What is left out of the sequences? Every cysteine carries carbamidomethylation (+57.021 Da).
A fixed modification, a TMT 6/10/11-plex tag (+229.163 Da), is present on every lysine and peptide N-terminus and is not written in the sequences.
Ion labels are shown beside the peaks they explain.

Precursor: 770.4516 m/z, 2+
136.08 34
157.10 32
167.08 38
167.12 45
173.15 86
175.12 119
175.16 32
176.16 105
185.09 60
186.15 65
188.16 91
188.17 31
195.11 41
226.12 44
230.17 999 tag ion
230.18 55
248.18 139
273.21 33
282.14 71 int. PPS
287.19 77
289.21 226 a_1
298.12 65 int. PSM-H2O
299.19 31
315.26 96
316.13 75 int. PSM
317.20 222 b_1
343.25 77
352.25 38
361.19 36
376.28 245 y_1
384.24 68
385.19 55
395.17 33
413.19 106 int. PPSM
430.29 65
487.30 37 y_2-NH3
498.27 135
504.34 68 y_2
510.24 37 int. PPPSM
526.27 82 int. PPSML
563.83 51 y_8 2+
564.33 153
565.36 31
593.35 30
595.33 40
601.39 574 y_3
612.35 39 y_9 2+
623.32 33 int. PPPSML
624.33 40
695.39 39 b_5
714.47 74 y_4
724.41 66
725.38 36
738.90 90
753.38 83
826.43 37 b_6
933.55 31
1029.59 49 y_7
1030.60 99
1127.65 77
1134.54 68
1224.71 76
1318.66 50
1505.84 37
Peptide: SPPPSMLPQK, confident
Mods: only the fixed ones | Molecular formula: C64[13C]8H120N14[15N]2O18S | Intensity explained: 53% | Source protein: Receptor-type tyrosine-protein phosphatase zeta (Ptprz1, Q62656) | Position in protein: 1506-1515 | Measured neutral mass: 1538.889 Da | Residues whose order the peaks leave open: P4-S5

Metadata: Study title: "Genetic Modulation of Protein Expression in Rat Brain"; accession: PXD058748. Taxonomy: Rattus norvegicus. Protein cleavage by trypsin. Instrument used: Orbitrap Fusion. Fragmentation used: HCD.